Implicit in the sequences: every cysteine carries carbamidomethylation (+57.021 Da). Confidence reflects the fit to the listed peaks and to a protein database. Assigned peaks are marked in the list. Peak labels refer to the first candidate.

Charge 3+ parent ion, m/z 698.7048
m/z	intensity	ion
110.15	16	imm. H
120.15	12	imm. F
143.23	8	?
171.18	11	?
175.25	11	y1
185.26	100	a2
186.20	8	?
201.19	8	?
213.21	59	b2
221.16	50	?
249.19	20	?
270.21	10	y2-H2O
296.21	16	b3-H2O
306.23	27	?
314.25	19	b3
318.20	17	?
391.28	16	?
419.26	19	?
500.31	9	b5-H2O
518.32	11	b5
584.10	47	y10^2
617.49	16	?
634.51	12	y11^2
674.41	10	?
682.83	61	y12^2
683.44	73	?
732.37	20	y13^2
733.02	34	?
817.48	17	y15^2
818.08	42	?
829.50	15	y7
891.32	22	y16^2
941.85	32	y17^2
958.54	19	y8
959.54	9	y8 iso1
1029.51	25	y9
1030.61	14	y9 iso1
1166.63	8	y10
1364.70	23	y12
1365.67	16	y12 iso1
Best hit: LVTFGIVPTHAETGYGYIR
How sure: confident, 99%
Could also be: -
PTMs: none; Calculated monoisotopic mass: 2093.0946 Da; Mass error: -1.0 ppm; Explained intensity: 63%; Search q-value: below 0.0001; Neutral mass: 2093.093 Da

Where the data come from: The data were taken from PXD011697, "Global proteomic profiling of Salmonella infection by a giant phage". Recorded for this sample: organism: Salmonella enterica serovar Typhimurium; material: cells; medium: M9CA medium with glucose. The enzyme used for digestion was trypsin. Run on Orbitrap Fusion Lumos. Fragment tolerance: 0.5 m/z.